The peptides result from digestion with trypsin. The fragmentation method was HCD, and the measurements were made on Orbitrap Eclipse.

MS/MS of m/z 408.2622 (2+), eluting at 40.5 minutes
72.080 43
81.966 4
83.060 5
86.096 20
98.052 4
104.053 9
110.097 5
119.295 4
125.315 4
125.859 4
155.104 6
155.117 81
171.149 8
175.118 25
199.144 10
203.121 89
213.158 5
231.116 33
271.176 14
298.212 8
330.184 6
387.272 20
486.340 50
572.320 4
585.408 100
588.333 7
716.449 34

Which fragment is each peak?
imm V 72.080; imm L/I 86.096; imm M 104.053; internal-VV-CO 171.149; y1 175.118; internal-VV 199.144; a2 203.121; internal-VI 213.158; b2 231.116; y2-NH3 271.176; internal-VVV 298.212; b3 330.184; y3 387.272; y4 486.340; y5 585.408; y6 716.449

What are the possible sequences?
VMVVVIR, firm, 99%

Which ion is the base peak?
You are looking at y5 at m/z 585.408, which corresponds to the last 5 residues (VVVIR), charge 1+.

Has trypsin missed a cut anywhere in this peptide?
Missed cleavages: none.

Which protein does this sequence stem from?
Impact N-terminal domain-containing protein (Q8LDU2), residues 123 to 129; it is shared, with other genes numbering 3.

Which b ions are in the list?
b2 and b3.